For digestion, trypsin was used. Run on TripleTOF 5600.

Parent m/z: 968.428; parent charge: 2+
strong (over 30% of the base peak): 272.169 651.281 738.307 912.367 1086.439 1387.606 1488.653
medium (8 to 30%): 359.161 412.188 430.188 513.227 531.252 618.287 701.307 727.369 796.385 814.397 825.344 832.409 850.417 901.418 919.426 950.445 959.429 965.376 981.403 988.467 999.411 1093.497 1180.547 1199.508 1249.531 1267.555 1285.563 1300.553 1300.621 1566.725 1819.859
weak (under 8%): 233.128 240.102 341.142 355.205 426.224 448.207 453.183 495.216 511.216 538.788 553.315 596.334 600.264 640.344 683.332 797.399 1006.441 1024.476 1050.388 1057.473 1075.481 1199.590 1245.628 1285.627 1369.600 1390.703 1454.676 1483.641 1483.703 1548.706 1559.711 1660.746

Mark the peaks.
272.169 → y2 +PR
453.183 → y3 +T[+79.9663]
651.281 → y5 +PT
738.307 → y6 +S
825.344 → y7 +S
912.367 → y8 +S
999.411 → y9 +S
1086.439 → y10 +S
1199.508 → y11 +L
600.264 → y11(2+)
1300.553 → y12 +T
1387.606 → y13 +S
1488.653 → y14 +T
1559.711 → y15 +A
1660.746 → y16 +T
448.207 → b5
850.417 → b9
1024.476 → b11 +SS
1285.563 → b14 +SSS
1483.641 → b16 +PT
355.205 → y3-98
553.315 → y5-98
640.344 → y6-98
727.369 → y7-98
814.397 → y8-98
901.418 → y9-98
981.403 → y9-18
988.467 → y10-98
1369.600 → y13-18
1390.703 → y14-98
359.161 → b4-18
430.188 → b5-18
832.409 → b9-18
1093.497 → b12-18
1180.547 → b13-18
1267.555 → b14-18
1566.725 → b17-98
919.426 → parent-98(2+)
959.429 → parent-18(2+)

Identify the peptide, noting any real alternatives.
* SSTTATSTLSSSSSPTT[+79.9663]PR: 99%

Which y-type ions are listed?
y2, y3, y5, y6, y7, y8, y9, y10, y11, y12, y13, y14, y15 and y16.

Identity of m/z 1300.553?
The annotation at m/z 1300.553 is y12, which stands for the last 12 residues (TLSSSSSPTTPR), charge 1+.